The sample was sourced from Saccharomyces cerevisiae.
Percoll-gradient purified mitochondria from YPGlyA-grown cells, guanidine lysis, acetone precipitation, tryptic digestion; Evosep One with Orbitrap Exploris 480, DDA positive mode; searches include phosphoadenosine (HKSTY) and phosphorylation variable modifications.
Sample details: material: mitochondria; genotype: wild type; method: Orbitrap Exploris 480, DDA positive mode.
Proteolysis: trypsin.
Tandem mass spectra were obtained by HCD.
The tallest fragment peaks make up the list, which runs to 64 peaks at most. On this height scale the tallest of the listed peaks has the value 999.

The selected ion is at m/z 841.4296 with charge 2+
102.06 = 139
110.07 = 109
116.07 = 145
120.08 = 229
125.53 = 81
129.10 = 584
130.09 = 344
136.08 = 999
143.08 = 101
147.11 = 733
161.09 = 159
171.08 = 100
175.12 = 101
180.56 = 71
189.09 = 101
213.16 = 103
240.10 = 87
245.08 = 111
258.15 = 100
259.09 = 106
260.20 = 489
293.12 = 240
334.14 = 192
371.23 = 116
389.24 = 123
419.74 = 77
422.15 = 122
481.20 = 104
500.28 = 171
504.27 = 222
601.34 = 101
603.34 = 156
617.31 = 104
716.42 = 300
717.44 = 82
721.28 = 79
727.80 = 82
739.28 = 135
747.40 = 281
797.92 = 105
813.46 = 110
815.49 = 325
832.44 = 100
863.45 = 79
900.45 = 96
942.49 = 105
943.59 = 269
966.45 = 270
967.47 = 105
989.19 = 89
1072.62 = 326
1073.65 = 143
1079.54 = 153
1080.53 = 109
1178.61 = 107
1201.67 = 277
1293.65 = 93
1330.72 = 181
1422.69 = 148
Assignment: STYEEEKVLVDEIK
Confidence: 90%
Elemental formula: C74H120N16O28
Calculated monoisotopic mass: 1680.8458 Da
Error: -0.7 ppm
Bond coverage: 13 of 13
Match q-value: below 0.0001
Taxon: Saccharomyces cerevisiae
Peak identities: imm. E 102.06; y1-H2O 129.10; y1-NH3 130.09; imm. Y 136.08; y1 147.11; a2 161.09; b2-H2O 171.08; b2 189.09; internal VL 213.16; internal DE 245.08; internal EK 258.15; internal EE 259.09; y2 260.20; internal YE 293.12; b3-H2O 334.14; y3-H2O 371.23; y3 389.24; b4 481.20; y4 504.27; y10 2+ 601.34; y5 603.34; y6 716.42; b6-H2O 721.28; b6 739.28; y12 2+ 747.40; y13 2+ 797.92; y7 815.49; precursor-H2O 2+ 832.44; y8 943.59; b8 966.45; y9 1072.62; b9 1079.54; b10 1178.61; y10 1201.67; b11 1293.65; y11 1330.72; b12 1422.69